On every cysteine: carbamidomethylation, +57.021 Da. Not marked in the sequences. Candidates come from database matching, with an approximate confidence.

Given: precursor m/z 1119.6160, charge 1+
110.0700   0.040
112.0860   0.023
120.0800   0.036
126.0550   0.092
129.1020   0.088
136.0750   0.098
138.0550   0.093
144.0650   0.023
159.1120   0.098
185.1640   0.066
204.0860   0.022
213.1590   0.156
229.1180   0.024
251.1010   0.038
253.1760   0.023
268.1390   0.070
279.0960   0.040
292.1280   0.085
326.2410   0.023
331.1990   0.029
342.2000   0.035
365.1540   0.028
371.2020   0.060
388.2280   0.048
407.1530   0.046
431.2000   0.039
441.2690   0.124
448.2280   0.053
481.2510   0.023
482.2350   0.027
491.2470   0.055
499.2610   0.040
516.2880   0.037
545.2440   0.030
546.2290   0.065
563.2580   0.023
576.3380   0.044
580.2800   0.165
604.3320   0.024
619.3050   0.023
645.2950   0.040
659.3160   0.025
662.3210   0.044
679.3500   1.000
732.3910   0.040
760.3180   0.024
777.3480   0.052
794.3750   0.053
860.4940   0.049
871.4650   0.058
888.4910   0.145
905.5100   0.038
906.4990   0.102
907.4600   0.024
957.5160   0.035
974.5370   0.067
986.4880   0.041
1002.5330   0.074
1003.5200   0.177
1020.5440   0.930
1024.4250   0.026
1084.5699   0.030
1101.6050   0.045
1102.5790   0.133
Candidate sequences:
1) VLIDYQRNV	0.99
Elemental formula: C50H82N14O15; Calculated mass: 1118.6084 Da; Bond coverage: 8 of 8; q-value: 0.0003; Protein: Exportin-1 (XPO1, O14980); Location: 784-792
Interpreted peaks: 679.35 (y5) | 1020.54 (y8) | 1003.52 (y8-NH3) | 213.16 (b2) | 888.49 (b7) | 1102.58 (precursor-NH3) | 441.27 (b4) | 136.08 (immonium Y) | 292.13 (internal-YQ) | 1002.53 (b8) | 974.54 (a8) | 185.16 (a2) | 871.47 (b7-NH3) | 448.23 (internal-YQR) | 794.38 (y6) | 777.35 (y6-NH3) | 860.49 (a7) | 388.23 (y3) | 407.15 (internal-DYQ) | 1101.61 (precursor-H2O) | 576.34 (a5) | 662.32 (y5-NH3) | 279.10 (internal-DY) | 499.26 (y4-NH3) | 732.39 (b6) | 251.10 (internal-DY-CO) | 516.29 (y4) | 342.20 (internal-LID) | 907.46 (y7) | 604.33 (b5) | 229.12 (internal-ID) | 326.24 (b3) | 112.09 (immonium R-NH3) | 563.26 (internal-DYQR)

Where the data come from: Sample conditions: organism: Homo sapiens infected with Mycobacterium bovis BCG; strain: THP-1; material: macrophage-like cells (PMA-differentiated); treatment: infection with BCG-GFP; extract: HLA class I-bound peptides (W6/32 immunoprecipitation); fraction: pooled odd HPLC fractions. Sample preparation did not include digestion with a protease. Acquired on Orbitrap Fusion Lumos.